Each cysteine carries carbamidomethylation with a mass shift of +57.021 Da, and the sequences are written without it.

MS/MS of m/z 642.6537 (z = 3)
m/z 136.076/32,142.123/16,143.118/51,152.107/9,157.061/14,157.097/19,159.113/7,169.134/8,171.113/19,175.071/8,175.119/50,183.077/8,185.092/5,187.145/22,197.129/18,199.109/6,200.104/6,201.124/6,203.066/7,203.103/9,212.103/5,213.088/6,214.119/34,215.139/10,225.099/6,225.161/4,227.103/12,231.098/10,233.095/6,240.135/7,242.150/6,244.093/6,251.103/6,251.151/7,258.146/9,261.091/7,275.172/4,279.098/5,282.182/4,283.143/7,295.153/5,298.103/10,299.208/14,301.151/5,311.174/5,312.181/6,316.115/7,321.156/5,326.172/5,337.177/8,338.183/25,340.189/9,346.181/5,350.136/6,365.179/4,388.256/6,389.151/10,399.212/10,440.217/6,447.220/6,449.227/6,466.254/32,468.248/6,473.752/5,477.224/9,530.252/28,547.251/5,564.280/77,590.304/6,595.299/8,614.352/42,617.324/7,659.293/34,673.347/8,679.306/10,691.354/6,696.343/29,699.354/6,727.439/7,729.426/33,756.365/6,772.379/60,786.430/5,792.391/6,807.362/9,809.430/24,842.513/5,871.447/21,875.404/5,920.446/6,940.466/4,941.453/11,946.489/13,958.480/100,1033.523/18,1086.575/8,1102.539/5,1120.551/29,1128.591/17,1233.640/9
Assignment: LTEADYLSSHLTEGPHR
Confidence: very high, 99%
Close rivals: none in contention
Mods: none | Chemical formula: C83H128N24O29 | Bonds covered: 13 of 16 | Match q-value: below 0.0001 | Measured neutral mass: 1924.939 Da | Residues whose order the peaks leave open: L1-T2, E3-A4, G14-P15
Ions assigned:
175.119 → y1
312.181 → y2
466.254 → y4
595.299 → y5
696.343 → y6
809.430 → y7
946.489 → y8
473.752 → y8²⁺
1033.523 → y9
1120.551 → y10
1233.640 → y11
617.324 → y11²⁺
756.365 → y13²⁺
215.139 → b2
530.252 → b5
295.153 → y2-NH3
449.227 → y4-NH3
679.306 → y6-NH3
792.391 → y7-NH3
1102.539 → y10-H2O
197.129 → b2-H2O
326.172 → b3-H2O
875.404 → b8-H2O
187.145 → a2
298.103 → int(EAD-H2O)
316.115 → int(EAD)
338.183 → int(SHL)
350.136 → int(ADY)
136.076 → immonium Y

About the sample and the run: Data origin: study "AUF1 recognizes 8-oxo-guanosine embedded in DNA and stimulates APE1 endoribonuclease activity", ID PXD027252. Organism: Homo sapiens. Protein cleavage by trypsin. Run on Q Exactive, fragmented with HCD.